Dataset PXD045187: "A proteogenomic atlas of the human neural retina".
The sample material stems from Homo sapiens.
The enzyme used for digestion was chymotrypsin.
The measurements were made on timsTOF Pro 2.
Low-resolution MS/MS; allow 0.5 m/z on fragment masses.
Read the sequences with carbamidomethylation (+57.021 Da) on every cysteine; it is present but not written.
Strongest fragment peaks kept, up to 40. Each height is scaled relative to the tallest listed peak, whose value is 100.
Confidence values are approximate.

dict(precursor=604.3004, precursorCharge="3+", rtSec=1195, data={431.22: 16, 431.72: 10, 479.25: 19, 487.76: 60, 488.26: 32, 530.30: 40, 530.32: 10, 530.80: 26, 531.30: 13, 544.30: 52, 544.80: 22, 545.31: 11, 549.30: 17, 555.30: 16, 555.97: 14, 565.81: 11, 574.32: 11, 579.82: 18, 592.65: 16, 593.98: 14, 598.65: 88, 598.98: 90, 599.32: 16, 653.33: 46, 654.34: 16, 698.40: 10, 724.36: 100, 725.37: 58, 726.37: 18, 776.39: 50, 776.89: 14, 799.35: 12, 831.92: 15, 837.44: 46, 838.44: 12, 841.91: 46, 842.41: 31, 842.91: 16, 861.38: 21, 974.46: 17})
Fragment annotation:
ion	m/z
y6	724.36
precursor-H2O³⁺	598.65
b9²⁺	487.76
y6+i	725.37
b10²⁺	544.30
y14²⁺	776.39
y7	837.44
y15²⁺	841.91
y5	653.33
b8	861.38
b11²⁺	579.82
b9	974.46
b8²⁺	431.22
y5+i	654.34
y7+i	838.44
b5	574.32
Interpretation: KMADKDGDLIATKEEF (strong)
PTMs: none; Monoisotopic mass: 1809.8819 Da; Explained intensity: 57%; Bond coverage: 7 of 15; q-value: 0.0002; Source protein: Calumenin (CALU, O43852)